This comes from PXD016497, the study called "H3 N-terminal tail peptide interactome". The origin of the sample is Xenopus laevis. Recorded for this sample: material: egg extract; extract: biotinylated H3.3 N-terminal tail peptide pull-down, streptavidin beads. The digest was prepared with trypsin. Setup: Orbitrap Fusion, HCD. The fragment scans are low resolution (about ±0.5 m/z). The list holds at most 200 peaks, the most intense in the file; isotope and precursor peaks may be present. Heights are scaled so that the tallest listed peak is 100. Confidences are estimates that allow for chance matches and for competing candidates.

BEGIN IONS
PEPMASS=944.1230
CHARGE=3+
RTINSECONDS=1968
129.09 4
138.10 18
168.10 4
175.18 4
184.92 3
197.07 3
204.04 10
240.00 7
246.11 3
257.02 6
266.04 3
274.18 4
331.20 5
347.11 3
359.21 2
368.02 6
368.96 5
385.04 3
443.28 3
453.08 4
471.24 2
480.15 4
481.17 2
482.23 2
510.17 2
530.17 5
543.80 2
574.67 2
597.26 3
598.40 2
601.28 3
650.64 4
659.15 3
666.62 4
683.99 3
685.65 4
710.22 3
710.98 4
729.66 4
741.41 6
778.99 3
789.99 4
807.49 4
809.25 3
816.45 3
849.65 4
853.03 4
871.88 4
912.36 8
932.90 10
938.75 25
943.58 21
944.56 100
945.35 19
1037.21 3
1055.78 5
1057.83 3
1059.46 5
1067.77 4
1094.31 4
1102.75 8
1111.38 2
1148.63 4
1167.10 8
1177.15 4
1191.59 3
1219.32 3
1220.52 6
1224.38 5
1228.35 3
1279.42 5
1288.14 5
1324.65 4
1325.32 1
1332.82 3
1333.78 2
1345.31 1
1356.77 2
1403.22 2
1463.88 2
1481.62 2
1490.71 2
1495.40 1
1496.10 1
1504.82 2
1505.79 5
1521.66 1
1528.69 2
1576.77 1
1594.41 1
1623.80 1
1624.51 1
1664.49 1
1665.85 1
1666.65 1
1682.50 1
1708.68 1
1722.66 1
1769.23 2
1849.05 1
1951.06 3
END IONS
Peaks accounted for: 175.18 y1; 240.00 b2-NH3; 257.02 b2; 347.11 y3; 385.04 b3; 443.28 y4-NH3; 471.24 b8++; 597.26 y5; 710.22 y6; 807.49 y7-H2O; 816.45 y21+++; 1059.46 y9-H2O; 1102.75 y19++; 1148.63 y10; 1167.10 y20++; 1177.15 b20-H2O++; 1332.82 y12; 1333.78 y12 isotope; 1623.80 y14; 1665.85 b14-NH3
Rank 1: QQQLEAENHEQYIAADHDLHIATR - confident, 99%
Elemental formula: C120H184N38O42
Mass error: +1.5 ppm
Share of listed intensity explained: 15%
Bond coverage: 12 of 23
Neutral mass: 2829.347 Da